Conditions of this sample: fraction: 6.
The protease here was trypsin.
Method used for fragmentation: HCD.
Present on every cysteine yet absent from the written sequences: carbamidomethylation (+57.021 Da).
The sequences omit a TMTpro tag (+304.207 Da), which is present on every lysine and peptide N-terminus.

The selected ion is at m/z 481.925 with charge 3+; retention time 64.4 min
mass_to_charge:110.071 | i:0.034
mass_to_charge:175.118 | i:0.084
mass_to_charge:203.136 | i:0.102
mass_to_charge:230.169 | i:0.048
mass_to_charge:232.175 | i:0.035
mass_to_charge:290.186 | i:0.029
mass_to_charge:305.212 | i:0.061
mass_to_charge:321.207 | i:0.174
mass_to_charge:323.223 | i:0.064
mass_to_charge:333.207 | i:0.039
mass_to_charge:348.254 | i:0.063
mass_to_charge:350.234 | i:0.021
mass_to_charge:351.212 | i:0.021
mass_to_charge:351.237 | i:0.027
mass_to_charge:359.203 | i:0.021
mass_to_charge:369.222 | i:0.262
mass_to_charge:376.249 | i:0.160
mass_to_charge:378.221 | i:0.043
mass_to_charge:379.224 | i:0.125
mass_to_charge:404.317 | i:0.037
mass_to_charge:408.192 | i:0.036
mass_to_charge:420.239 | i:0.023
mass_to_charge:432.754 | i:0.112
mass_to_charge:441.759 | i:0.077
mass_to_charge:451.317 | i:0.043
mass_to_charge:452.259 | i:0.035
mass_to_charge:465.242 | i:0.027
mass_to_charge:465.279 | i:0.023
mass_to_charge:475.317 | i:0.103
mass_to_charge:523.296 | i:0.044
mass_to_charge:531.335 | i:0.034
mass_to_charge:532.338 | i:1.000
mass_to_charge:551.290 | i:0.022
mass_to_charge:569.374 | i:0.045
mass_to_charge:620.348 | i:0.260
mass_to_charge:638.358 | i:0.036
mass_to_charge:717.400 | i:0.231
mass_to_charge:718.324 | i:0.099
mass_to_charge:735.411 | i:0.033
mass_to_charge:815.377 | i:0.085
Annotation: 175.118 [y1+] | 305.212 [intact tag] | 348.254 [a1+] | 351.212 [y3-H2O+] | 359.203 [y7-H3PO4++] | 369.222 [y3+] | 376.249 [b1+] | 408.192 [y7++] | 452.259 [y4-H3PO4+] | 475.317 [b2+] | 523.296 [y5-H3PO4+] | 532.338 [b3+] | 620.348 [y6-H3PO4+] | 717.400 [y7-H3PO4+] | 718.324 [y6+] | 815.377 [y7+]
Possible sequences: {"AVGPPPAT[+79.9663]PPR": 0.98}
Molecular formula: C56[13C]7H104N15[15N]2O19P
Monoisotopic mass: 1442.7608 Da
Explained intensity: 67%
Cleavages seen: 7 of 10
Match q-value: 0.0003